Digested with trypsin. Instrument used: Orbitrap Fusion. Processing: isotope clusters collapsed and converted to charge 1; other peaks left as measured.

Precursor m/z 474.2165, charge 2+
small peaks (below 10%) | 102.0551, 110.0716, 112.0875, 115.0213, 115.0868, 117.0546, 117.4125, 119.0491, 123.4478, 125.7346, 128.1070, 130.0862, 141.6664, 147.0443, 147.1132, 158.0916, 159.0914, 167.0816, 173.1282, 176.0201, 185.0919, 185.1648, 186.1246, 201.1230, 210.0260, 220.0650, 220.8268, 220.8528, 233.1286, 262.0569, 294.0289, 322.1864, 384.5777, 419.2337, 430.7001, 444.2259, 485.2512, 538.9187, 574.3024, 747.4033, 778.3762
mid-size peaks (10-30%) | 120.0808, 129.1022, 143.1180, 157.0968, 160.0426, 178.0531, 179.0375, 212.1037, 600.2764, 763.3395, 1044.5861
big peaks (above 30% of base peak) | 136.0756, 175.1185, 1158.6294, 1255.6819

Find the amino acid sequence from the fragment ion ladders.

Converting the precursor at m/z 474.2165 (2+) to neutral mass gives 946.418 Da.

In the y series, reading runs from the C-terminus and begins at water plus a proton (19.018):
y1 175.1185: +156.1007 = R
y2 322.1864: +147.0679 = F
y3 485.2512: +163.0648 = Y
y4 600.2764: +115.0252 = D
y5 763.3395: +163.0631 = Y
Step from the final y ion to the whole peptide (MH+): 184.09 = a gap consistent with P + S

Reading, N- to C-terminus: <184.09>YDYFR (unresolved stretches are given as masses).

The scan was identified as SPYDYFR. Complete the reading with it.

SP accounts for the 184.09 gap (calc. 184.085).
Whole peptide: calculated 946.418 Da, measured 946.418.

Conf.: confident, 99%
Peaks accounted for: imm(R-NH3) = 112.0875; imm(F) = 120.0808; imm(Y) = 136.0756; a(2) = 157.0968; y(1)-NH3 = 158.0916; b(2)-H2O = 167.0816; y(1) = 175.1185; b(2) = 185.0919; y(2) = 322.1864; y(6)^2 = 430.7001; y(3) = 485.2512; y(4) = 600.2764; y(5) = 763.3395